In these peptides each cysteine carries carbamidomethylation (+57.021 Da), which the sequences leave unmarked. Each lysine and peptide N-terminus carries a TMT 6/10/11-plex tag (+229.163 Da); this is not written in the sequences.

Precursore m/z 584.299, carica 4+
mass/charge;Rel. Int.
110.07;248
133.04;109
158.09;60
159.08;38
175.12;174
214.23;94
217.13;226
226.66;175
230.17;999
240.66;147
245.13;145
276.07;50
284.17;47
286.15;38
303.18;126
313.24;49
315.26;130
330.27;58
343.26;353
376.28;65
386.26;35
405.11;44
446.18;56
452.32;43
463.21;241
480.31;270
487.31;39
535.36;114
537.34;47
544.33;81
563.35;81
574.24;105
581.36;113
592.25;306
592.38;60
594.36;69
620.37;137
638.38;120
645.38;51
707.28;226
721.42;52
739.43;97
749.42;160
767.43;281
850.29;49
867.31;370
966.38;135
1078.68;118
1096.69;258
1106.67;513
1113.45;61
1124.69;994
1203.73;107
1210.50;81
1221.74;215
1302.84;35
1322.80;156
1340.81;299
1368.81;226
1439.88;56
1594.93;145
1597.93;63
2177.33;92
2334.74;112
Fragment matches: y1 +R 175.12, y3 +GA 303.18, y4 +C 463.21, y5 +E 592.25, y6 +D 707.28, y7 +C 867.31, y8 +V 966.38, y9 +F 1113.45, y10 +P 1210.50, b1 +I 343.26, b2 +H 480.31, b2^2 240.66, b3 +T 581.36, b4 +G 638.38, b5 +E 767.43, b6 +K 1124.69, b7 +P 1221.74, b8 +F 1368.81, y1-NH3 158.09, y3-NH3 286.15, y4-NH3 446.18, y5-H2O 574.24, y7-NH3 850.29, b3-H2O 563.35, b4-H2O 620.37, b5-H2O 749.42, b6-H2O 1106.67, b7-H2O 1203.73, a1 315.26, a2 452.32, a5 739.43, a6 1096.69, a8 1340.81, internal TG 159.08, internal PF-CO 217.13, internal PF 245.13, internal CD 276.07, internal CDE 405.11, internal EK 487.31, internal GEK 544.33, internal TGEK 645.38, H immonium 110.07, C(cam) immonium 133.04, cleaved tag 230.17
Matches:
1. IHTGEKPFVCDECGAR - 99%
PTMs: only the fixed ones | Formula: C94[13C]8H162N26[15N]2O30S2 | Cleavages seen: 14 of 15 | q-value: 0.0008 | Order not fixed by the main ion series: G14-A15

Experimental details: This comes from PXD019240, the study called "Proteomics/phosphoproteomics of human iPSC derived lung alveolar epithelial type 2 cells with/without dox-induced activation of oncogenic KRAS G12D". organism=Homo sapiens. Experimental condition: strain: iPSC line with NKX2-1 GFP and SFTPC tdTomato reporters; material: iPSC-derived alveolar epithelial type 2 cells; genotype: doxycycline-inducible KRAS G12D in AAVS1; extract: whole proteome; tmt mix: doxycycline vs vehicle. The sample was digested using trypsin. Instrument = Q Exactive HF-X. Charge deconvolution was applied to those fragments whose charge was readable.